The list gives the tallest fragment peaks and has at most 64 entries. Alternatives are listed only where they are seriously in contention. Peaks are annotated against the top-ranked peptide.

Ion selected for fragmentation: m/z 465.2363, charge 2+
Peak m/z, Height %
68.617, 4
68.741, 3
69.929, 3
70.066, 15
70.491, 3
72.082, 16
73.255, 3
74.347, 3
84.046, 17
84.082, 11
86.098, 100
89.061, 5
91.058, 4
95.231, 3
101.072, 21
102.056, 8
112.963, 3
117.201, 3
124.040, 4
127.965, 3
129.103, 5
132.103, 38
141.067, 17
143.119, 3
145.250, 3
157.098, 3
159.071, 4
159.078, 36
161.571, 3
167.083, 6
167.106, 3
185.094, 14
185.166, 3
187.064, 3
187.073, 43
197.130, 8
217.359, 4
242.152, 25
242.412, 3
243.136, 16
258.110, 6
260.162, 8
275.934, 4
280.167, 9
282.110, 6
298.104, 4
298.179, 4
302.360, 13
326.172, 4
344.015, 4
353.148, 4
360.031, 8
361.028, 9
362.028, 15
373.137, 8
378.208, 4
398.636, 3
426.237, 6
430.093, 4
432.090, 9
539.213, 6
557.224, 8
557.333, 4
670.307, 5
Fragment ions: y1 132.103, y2 260.162, y5 557.333, b2 187.073, b3 258.110, b4 373.137, b6 557.224, b7 670.307, y2-H2O 242.152, y2-NH3 243.136, b6-H2O 539.213, a2 159.078, int. PS-CO 157.098, int. PS-H2O 167.083, int. PS 185.094, int. PSI-H2O 280.167, int. PSI 298.179, int. PSIQ 426.237, immonium P 70.066, immonium E-H2O 84.046, immonium L/I 86.098, immonium Q 101.072, immonium E 102.056
Leading candidate: GEADPSIQL, 99%
Modified residues: none
Theoretical neutral mass: 928.4502 Da
Explained intensity: 65%
Backbone bonds with an ion: 6 of 8
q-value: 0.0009
Order not shown by the fragments: G1-E2, P5-S6

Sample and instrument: The sample material stems from Homo sapiens. Sample details: strain: HAP1; material: cultured cells; extract: HLA class I immunopeptides (W6/32 immunoprecipitation). The peptides were measured without protease digestion. Spectra from Q Exactive HF, fragmentation method HCD.